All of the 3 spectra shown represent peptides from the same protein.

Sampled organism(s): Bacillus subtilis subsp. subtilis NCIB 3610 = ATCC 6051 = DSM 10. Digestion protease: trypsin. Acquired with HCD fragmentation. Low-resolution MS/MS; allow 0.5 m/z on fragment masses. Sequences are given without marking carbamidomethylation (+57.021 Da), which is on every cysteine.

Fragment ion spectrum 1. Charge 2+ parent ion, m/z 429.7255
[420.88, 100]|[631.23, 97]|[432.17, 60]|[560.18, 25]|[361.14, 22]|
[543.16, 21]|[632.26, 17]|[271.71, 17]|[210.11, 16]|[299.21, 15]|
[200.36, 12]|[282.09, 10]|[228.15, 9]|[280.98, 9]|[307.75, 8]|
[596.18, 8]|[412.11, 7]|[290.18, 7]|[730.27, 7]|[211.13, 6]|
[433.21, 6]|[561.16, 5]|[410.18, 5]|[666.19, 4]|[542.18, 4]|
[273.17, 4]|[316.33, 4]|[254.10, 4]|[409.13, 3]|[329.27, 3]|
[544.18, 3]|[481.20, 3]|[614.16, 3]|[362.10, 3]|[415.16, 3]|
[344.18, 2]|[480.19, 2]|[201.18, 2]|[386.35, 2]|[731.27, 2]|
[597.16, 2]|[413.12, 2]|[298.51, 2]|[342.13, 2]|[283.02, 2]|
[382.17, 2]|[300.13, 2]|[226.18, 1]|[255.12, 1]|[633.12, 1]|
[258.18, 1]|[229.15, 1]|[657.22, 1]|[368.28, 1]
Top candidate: QVAQAADR - 99%
Ions assigned:
420.88,precursor-H2O^2
631.23,y6
432.17,y4
560.18,y5
361.14,y3
543.16,y5-NH3
632.26,y6 13C
271.71,y5-H2O^2
210.11,b2-H2O
299.21,b3
282.09,b3-NH3
228.15,b2
280.98,b3-H2O or y5^2
290.18,y2
730.27,y7
433.21,y4 13C
561.16,y5 13C
410.18,b4-NH3
666.19,b7-H2O
542.18,y5-H2O
273.17,y2-NH3
409.13,b4-H2O
544.18,y5-NH3 13C
481.20,b5-NH3
614.16,y6-NH3
362.10,y3 13C
415.16,y4-NH3
344.18,y3-NH3
480.19,b5-H2O
731.27,y7 13C

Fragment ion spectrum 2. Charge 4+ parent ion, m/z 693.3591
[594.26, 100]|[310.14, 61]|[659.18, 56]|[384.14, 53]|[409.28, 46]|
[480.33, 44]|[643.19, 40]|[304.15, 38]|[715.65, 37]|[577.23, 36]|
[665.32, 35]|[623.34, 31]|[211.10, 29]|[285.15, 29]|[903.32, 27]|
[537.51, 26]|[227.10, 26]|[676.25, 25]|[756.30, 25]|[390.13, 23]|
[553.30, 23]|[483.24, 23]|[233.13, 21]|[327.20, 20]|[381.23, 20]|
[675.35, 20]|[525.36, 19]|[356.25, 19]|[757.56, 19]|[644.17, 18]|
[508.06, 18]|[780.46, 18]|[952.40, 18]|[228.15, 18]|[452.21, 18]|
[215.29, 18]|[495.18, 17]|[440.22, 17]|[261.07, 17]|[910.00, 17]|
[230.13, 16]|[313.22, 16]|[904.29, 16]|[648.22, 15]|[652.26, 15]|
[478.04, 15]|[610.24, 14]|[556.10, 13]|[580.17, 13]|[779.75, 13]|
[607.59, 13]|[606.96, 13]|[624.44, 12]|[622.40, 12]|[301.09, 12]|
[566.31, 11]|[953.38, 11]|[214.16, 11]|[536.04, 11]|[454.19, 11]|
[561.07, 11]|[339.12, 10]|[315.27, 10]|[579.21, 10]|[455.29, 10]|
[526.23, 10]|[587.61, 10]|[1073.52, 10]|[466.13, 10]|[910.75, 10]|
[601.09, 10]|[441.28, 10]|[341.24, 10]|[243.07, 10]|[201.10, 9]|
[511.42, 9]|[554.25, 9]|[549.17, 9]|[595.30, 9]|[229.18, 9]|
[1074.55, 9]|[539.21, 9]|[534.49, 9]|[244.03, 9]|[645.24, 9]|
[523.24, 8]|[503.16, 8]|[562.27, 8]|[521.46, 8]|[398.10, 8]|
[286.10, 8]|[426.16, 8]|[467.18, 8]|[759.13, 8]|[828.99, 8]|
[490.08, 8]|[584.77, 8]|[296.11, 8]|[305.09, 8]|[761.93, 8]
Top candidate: LLINVVAGGDPYELAGDGLFISHDER - 99%
Ions assigned:
643.19,y5
304.15,y2
715.65,y13^2
623.34,y11^2
903.32,y7
227.10,b2
756.30,y6
553.30,b5
525.36,a5 or b11^2
644.17,y5 13C
780.46,b8
952.40,b10
910.00,y16^2
904.29,y7 13C
556.10,y4
779.75,y14^2
953.38,b10 13C
454.19,b4
1073.52,y9
554.25,b5 13C
426.16,a4

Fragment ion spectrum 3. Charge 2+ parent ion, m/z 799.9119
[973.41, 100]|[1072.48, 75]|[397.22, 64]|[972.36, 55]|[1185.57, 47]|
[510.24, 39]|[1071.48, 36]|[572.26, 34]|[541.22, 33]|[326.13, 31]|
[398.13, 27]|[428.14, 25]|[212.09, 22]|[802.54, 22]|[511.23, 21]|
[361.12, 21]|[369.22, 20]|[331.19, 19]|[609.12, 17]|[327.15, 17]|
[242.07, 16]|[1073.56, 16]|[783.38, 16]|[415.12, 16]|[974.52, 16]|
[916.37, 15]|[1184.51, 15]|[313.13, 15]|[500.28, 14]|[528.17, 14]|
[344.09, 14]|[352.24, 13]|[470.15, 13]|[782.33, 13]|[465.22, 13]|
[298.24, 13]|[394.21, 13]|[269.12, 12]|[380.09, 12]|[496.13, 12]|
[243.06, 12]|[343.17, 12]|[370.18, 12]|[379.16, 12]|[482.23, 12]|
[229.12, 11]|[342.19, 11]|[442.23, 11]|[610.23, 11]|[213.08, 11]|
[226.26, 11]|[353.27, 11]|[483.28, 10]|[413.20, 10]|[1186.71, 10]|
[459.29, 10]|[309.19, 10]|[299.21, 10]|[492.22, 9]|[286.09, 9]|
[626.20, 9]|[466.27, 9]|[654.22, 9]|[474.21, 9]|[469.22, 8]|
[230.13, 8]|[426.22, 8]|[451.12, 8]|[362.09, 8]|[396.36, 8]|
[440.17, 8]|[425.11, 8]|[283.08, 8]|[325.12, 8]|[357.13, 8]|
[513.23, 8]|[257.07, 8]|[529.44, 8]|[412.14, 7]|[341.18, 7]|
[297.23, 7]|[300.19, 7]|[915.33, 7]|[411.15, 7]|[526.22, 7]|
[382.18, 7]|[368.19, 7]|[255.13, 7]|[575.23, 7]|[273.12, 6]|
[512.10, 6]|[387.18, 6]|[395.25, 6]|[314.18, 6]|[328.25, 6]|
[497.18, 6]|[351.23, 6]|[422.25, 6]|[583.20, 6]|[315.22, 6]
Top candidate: GGAGTALVGDPQTIADR - 99%
Ions assigned:
397.22,b6-H2O
972.36,y9
510.24,b7-H2O
1071.48,y10
326.13,b5-H2O
361.12,y3
783.38,y7-NH3
415.12,b6
1184.51,y11
500.28,a7
528.17,b7
344.09,b5
474.21,y4
915.33,y8
575.23,y5
273.12,y2-NH3
387.18,a6

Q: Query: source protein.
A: Alkanesulfonate monooxygenase (ssuD, P40402).

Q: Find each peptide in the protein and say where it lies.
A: QVAQAADR (32-39), LLINVVAGGDPYELAGDGLFISHDER (101-126), GGAGTALVGDPQTIADR (297-313).

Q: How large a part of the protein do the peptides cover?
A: The coverage comes to 51 of 376 residues, or 14%.